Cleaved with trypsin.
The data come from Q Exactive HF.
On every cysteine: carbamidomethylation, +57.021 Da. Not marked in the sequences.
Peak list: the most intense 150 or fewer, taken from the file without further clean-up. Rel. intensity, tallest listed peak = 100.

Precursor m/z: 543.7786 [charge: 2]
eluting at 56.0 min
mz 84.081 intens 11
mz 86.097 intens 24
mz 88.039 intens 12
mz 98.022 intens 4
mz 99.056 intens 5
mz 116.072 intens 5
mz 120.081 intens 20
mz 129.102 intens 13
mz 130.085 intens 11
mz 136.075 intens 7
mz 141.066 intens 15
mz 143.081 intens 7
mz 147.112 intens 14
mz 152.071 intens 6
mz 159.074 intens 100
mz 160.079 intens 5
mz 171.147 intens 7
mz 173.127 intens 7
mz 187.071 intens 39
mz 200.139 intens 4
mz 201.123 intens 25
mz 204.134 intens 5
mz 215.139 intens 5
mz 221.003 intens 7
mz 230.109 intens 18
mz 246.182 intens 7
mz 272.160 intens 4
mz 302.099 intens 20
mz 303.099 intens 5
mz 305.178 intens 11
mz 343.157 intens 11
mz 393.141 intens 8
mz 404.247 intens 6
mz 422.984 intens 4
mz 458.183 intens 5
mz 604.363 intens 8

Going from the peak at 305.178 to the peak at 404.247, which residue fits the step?
The separation is 99.069, consistent with valine (V) at residue mass 99.068.

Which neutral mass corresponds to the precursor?
1085.543 Da. Working: subtract the proton mass 1.00728 from the m/z, then multiply by 2.

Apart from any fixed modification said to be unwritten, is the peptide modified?
Yep: oxidation on M4.

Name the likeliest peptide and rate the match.
STFM[Oxidation]SIVTGK, high, 99%

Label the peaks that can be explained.
y1 147.112 | y2 204.134 | y3 305.178 | y4 404.247 | y6 604.363 | y1-H2O 129.102 | y1-NH3 130.085 | imm(K-NH3) 84.081 | imm(L/I) 86.097 | imm(F) 120.081

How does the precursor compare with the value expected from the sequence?
The calculated m/z comes out at 543.7786, for an error of 0.0 ppm.

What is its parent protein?
ABC transporter, ATP-binding protein (SPD_0671, A0A0H2ZN36, Streptococcus pneumoniae), residues 43 to 52.